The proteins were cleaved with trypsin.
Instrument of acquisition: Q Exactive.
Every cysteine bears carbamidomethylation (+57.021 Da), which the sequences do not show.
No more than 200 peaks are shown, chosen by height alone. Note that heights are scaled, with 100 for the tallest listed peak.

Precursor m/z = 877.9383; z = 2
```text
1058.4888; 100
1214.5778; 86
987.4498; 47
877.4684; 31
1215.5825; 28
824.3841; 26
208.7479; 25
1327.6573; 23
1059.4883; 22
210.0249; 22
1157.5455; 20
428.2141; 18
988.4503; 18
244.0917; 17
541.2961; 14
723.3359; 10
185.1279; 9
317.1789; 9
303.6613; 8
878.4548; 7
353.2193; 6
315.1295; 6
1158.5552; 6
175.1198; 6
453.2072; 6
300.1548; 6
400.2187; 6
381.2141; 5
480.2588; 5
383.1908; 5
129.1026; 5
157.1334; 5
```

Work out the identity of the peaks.
175.12 [y1 +R], 480.26 [y4 +TGF], 723.34 [y7 +GGE], 824.38 [y8 +T], 987.45 [y9 +Y], 1058.49 [y10 +A], 1157.55 [y11 +V], 1214.58 [y12 +G], 1327.66 [y13 +L], 185.13 [b2 +LA], 300.15 [b3 +D], 428.21 [b4 +Q], 541.30 [b5 +L], 157.13 [a2], 400.22 [a4], 244.09 [int DQ], 315.13 [int ADQ], 988.45 [y9 isotope], 1059.49 [y10 isotope], 1158.56 [y11 isotope], 1215.58 [y12 isotope]

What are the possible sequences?
LADQLGVAYTGGETGFR
Match probability: 0.99